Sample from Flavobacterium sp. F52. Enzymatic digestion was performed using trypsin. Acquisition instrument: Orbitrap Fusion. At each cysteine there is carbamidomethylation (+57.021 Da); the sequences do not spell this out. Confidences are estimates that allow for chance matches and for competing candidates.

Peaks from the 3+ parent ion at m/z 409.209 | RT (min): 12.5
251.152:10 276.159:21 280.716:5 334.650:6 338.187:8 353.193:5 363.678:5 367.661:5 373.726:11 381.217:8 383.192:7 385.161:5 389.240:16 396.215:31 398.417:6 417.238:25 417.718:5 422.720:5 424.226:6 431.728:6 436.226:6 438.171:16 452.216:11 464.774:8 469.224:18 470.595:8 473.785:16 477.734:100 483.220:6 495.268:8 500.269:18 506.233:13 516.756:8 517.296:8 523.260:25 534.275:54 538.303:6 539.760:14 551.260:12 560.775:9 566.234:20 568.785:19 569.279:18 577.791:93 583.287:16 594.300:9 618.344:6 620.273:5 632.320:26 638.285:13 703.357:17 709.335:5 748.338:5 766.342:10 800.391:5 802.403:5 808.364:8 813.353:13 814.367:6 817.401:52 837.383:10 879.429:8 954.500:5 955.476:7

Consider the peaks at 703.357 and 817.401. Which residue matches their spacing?
A gap of 114.044 fits asparagine (N), residue mass 114.043.

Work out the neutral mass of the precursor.
1224.605 Da; that is (m/z − 1.00728) times 3.

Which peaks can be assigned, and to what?
276.16 (y2 +EK), 389.24 (y3 +I), 517.30 (y4 +Q), 632.32 (y5 +D), 703.36 (y6 +A), 817.40 (y7 +N), 477.73 (y8^2 +H), 534.28 (y9^2 +L), 577.79 (y10^2 +S), 523.26 (b5), 594.30 (b6 +A), 837.38 (b8 +DQ), 500.27 (y4-NH3), 469.22 (y8-NH3^2), 568.79 (y10-H2O^2), 569.28 (y10-NH3^2), 506.23 (b5-NH3), 495.27 (a5), 436.23 (LHNA internal), 438.17 (HNAD internal)

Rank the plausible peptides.
1) ASLHNADQIEK	0.99

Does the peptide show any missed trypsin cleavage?
None.